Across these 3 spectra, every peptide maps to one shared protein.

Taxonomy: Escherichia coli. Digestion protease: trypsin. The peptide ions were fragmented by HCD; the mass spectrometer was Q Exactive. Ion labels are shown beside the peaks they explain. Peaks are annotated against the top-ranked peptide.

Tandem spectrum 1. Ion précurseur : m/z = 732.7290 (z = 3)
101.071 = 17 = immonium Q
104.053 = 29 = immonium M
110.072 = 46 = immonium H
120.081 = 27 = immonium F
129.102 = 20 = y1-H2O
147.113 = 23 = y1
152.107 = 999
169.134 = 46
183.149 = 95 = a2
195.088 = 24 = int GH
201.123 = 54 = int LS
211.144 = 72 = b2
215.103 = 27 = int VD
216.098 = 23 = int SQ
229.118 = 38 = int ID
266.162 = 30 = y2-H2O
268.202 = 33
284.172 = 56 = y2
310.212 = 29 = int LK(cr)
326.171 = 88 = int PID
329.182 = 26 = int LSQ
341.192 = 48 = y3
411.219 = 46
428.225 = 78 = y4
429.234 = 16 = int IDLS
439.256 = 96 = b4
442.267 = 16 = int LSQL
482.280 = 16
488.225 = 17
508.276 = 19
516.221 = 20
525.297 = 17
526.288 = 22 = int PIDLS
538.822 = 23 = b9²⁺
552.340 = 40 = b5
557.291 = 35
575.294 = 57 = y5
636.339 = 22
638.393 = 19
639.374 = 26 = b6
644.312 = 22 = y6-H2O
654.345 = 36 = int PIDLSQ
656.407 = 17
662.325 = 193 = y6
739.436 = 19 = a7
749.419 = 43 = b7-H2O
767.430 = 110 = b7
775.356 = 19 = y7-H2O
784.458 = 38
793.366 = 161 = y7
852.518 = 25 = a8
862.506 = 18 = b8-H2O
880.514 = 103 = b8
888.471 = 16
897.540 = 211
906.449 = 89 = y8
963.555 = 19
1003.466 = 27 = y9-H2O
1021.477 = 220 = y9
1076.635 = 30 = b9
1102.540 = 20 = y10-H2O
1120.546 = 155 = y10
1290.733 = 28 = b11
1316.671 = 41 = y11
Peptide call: LPIDLSQLK(cr)VDLMSFSGHK
P(correct): 98%

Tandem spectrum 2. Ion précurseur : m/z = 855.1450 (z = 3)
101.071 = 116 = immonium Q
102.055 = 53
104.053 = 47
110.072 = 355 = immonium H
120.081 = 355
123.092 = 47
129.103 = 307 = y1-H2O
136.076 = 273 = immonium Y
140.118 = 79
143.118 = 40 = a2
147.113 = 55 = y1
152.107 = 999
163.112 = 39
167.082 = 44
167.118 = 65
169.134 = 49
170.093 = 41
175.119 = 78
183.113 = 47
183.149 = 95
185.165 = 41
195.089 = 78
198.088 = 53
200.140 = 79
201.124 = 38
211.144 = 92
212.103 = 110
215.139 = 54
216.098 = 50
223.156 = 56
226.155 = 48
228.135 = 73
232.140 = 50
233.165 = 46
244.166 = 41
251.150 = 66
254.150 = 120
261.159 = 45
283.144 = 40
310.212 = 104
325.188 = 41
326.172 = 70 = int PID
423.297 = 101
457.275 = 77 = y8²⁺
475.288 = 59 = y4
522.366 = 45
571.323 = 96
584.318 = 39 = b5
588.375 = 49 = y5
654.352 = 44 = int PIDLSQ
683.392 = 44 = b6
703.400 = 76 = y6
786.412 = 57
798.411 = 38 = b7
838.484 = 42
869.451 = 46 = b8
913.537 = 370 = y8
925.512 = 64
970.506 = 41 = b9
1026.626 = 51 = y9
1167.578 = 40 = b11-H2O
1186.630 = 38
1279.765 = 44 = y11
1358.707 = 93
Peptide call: GIIYHVDATQSVGK(cr)LPIDLSQLK
P(correct): 99%

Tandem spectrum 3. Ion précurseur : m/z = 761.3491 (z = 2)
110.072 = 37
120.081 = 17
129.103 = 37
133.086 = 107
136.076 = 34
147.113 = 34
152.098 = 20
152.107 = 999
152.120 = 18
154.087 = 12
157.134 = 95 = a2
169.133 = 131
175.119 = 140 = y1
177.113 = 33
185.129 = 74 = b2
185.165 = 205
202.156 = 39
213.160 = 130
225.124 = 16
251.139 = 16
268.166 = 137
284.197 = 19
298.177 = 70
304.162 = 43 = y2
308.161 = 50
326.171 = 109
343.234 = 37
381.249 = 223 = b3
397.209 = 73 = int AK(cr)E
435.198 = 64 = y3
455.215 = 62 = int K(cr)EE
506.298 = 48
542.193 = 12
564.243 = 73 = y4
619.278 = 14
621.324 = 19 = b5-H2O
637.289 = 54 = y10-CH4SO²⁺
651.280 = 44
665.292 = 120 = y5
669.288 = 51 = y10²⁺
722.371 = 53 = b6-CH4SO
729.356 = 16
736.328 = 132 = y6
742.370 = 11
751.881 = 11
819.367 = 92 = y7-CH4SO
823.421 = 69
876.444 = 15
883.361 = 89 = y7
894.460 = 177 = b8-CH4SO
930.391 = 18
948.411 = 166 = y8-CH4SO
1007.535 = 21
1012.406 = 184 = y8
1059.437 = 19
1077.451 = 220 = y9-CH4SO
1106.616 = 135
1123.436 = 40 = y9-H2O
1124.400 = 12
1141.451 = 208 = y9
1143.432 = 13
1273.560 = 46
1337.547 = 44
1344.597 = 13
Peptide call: IAK(cr)EEM(ox)ATEMER
P(correct): 99%

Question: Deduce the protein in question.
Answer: Cysteine desulfurase IscS (iscS, P0A6B9).

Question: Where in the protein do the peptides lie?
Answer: GIIYHVDATQSVGKLPIDLSQLK (174-196), LPIDLSQLKVDLMSFSGHK (188-206), IAKEEMATEMER (258-269).

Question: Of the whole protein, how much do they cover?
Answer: Coverage by residue: 45 of 404 (11%).